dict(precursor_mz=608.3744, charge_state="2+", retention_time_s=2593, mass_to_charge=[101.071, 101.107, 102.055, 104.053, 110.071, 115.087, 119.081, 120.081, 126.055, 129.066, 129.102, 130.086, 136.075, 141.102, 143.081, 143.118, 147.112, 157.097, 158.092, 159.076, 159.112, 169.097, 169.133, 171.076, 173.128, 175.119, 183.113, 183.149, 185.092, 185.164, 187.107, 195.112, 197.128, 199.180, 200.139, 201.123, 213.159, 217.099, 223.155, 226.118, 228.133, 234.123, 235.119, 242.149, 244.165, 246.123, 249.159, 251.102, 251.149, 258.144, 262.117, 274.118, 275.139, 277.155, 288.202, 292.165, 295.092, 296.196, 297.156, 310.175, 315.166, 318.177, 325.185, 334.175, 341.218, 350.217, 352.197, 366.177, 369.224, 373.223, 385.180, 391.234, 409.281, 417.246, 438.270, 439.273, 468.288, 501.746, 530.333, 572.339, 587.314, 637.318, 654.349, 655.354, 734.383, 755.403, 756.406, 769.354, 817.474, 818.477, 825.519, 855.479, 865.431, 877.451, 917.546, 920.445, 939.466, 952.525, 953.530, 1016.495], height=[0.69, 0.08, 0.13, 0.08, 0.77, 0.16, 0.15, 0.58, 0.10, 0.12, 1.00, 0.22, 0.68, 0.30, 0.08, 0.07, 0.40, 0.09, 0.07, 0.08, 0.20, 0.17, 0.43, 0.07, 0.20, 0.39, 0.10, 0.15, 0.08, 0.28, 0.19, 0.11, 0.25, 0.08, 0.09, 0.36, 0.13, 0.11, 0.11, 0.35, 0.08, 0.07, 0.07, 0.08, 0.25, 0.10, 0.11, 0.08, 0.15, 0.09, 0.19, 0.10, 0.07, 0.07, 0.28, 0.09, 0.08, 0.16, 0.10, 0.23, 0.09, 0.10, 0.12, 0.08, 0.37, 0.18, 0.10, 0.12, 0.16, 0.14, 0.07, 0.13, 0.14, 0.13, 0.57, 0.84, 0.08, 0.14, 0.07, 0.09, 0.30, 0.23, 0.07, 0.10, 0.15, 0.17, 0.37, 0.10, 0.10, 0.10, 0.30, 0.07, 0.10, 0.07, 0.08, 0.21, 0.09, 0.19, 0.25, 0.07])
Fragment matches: 147.112 y(1) | 318.177 y(3) | 417.246 y(4) | 530.333 y(5) | 825.519 y(8) | 292.165 b(2) | 391.234 b(3) | 129.102 y(1)-H2O | 130.086 y(1)-NH3 | 275.139 b(2)-NH3 | 373.223 b(3)-H2O | 101.107 a(1) | 136.075 imm(Y)
Best match: KYVPVVLVGNK [0.90]
Matched intensity: 18%; Cleavages seen: 6 of 10; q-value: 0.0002; From protein: GTP-binding protein Rheb homolog (Rheb, Q9VND8); Position in protein: 109-119; Protein's organism: Drosophila melanogaster; Neutral mass: 1214.734 Da; Residues whose order the peaks leave open: K1-Y2, P4-V6, G9-N10

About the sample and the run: The biological source of the sample is Drosophila melanogaster. Protease: trypsin. Fragmentation: HCD; instrument: Q Exactive.